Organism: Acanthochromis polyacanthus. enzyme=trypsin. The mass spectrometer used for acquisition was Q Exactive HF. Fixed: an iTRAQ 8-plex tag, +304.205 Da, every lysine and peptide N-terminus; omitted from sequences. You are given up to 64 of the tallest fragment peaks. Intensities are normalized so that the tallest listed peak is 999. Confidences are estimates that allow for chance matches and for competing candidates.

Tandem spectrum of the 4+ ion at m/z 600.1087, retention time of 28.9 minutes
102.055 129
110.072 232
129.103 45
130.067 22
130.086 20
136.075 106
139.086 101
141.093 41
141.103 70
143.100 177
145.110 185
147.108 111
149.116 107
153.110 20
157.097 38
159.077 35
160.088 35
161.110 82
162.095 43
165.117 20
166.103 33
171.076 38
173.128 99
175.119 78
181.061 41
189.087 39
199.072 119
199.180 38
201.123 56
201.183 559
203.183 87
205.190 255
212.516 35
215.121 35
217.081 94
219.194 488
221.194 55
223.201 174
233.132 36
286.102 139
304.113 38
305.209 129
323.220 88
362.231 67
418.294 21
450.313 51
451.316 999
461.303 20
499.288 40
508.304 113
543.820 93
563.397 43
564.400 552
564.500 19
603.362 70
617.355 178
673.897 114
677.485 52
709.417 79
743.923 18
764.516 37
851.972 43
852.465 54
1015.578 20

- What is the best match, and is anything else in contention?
  KYDAFLASESLIK
Confidence: almost certain, 99%

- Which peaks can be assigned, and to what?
  y(1) 451.32; y(2) 564.40; y(3) 677.49; y(4) 764.52; b(3)^2 508.30; b(4)^2 543.82; b(5)^2 617.36; b(6)^2 673.90; b(7)^2 709.42; b(8)-18^2 743.92; b(10)-18^2 851.97; internal-SES-18 286.10; internal-SES 304.11; Imm-E 102.06; Imm-Y 136.08; whole tag 305.21

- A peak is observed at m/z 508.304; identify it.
  You are looking at b(3)^2 at m/z 508.304, which corresponds to the first 3 residues (KYD), charge 2+.

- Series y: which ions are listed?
  y1, y2, y3 and y4.

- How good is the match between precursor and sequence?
  The theoretical value, m/z 600.1094, yields a relative error of -1.1 ppm.